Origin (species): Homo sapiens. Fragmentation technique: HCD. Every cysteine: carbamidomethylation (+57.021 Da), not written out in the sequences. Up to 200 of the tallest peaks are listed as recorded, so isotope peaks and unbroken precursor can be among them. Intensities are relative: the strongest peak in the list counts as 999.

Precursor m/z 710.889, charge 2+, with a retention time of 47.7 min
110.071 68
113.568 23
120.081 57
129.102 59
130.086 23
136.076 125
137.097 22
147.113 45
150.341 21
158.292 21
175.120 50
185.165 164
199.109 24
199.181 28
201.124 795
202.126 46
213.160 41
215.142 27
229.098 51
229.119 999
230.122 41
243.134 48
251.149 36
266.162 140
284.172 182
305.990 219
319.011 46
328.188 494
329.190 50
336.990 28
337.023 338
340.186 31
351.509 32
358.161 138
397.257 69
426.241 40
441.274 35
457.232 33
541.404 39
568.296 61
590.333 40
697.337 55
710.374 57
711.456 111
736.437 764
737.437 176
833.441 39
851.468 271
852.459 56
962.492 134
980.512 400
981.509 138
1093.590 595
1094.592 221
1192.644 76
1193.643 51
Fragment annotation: 147.113 y1 +K, 284.172 y2 +H, 397.257 y3 +L, 736.437 y6 +PLE, 851.468 y7 +D, 426.241 y7++, 980.512 y8 +E, 1093.590 y9 +L, 1192.644 y10 +V, 229.119 b2 +DL, 328.188 b3 +V, 441.274 b4 +L, 129.102 y1-H2O, 130.086 y1-NH3, 266.162 y2-H2O, 833.441 y7-H2O, 962.492 y8-H2O, 201.124 a2, 185.165 LV-CO internal, 213.160 LV internal, 243.134 LE internal, 251.149 LH internal, 340.186 PLE internal, 358.161 LED internal, 457.232 VLED internal, 590.333 PLELH internal, 110.071 imm H, 202.126 a2 isotope, 230.122 b2 isotope, 329.190 b3 isotope, 737.437 y6 isotope, 981.509 y8 isotope, 1094.592 y9 isotope, 1193.643 y10 isotope
Ranked matches:
1) DLVLEDPLELHK (very strong)
Modified residues: none
Formula: C64H105N15O21
Theoretical neutral mass: 1419.7609 Da
Explained intensity: 81%
Bond coverage: 8 of 11
Observed mass: 1419.763 Da
Order not fixed by the main ion series: D1-L2, P7-E9